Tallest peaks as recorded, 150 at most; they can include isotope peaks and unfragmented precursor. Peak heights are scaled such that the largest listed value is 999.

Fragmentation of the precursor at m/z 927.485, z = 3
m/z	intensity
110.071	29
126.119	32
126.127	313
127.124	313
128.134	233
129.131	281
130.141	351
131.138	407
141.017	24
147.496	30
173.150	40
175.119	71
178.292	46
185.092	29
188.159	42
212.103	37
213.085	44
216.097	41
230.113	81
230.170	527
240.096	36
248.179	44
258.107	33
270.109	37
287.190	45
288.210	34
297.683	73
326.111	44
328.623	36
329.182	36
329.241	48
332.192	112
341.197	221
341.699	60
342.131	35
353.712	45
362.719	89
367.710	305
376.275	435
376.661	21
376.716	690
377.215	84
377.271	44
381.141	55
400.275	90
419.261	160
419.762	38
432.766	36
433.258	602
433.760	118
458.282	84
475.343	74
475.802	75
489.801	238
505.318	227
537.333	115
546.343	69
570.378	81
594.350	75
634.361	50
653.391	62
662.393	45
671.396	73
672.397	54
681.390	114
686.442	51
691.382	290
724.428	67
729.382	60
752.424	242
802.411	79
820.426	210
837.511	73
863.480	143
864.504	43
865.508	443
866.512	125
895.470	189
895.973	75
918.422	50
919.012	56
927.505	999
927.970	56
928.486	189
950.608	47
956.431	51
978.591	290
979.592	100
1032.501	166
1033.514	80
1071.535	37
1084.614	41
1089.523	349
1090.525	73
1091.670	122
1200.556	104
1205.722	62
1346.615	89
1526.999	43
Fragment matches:
* 110.071 = H immonium
* 126.119 = reporter ion
* 126.127 = reporter ion
* 127.124 = reporter ion
* 128.134 = reporter ion
* 129.131 = reporter ion
* 130.141 = reporter ion
* 131.138 = reporter ion
* 185.092 = int. PD-CO
* 212.103 = int. TQ-H2O
* 213.085 = int. PD
* 216.097 = int. NT
* 230.113 = int. TQ
* 230.170 = intact tag
* 240.096 = int. QE-H2O
* 258.107 = int. QE
* 270.109 = int. GPD
* 287.190 = b1
* 297.683 = b4++
* 329.182 = int. INT
* 332.192 = b5-H2O++
* 341.197 = b5++
* 341.699 = b5++ iso1
* 342.131 = int. PDE
* 367.710 = b6-H2O++
* 376.275 = y1
* 376.716 = b6++
* 377.215 = b6++ iso1
* 400.275 = b2
* 433.258 = b7++
* 433.760 = b7++ iso1
* 489.801 = b8++
* 505.318 = y2
* 537.333 = b3
* 546.343 = b9++
* 594.350 = b4
* 634.361 = y3
* 653.391 = a5
* 681.390 = b5
* 691.382 = y4
* 724.428 = a6
* 752.424 = b6
* 802.411 = y5-H2O
* 820.426 = y5
* 837.511 = a7
* 865.508 = b7
* 866.512 = b7 iso1
* 918.422 = y6-NH3
* 978.591 = b8
* 979.592 = b8 iso1
* 1032.501 = y7
* 1033.514 = y7 iso1
* 1089.523 = y8
* 1090.525 = y8 iso1
* 1091.670 = b9
* 1200.556 = y9-NH3
* 1205.722 = b10
* 1346.615 = y10
Peptide candidates:
- (tmt)-GLHGSALIINTQEQGPDEGEEK(tmt) | very strong
PTMs: a TMT 6/10/11-plex tag on the N-terminus and a TMT 6/10/11-plex tag on K22
Theoretical neutral mass: 2779.4394 Da
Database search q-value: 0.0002
From protein: Amyloid beta precursor protein binding family B member 1 (Apbb1, Q9QXJ1)
Protein's organism: Mus musculus
Measured neutral mass: 2779.433 Da
Order not shown by the fragments: T11-Q12, E13-Q14, P16-D17

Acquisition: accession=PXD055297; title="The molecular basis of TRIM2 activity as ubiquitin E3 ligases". Organisms in this study: Homo sapiens and Mus musculus. Experimental condition: method: TMT isobaric labelling, high pH reversed-phase fractionation, nanoLC-MS/MS DDA; fraction: fraction 10. The digesting enzyme was trypsin. The spectra were recorded with HCD fragmentation.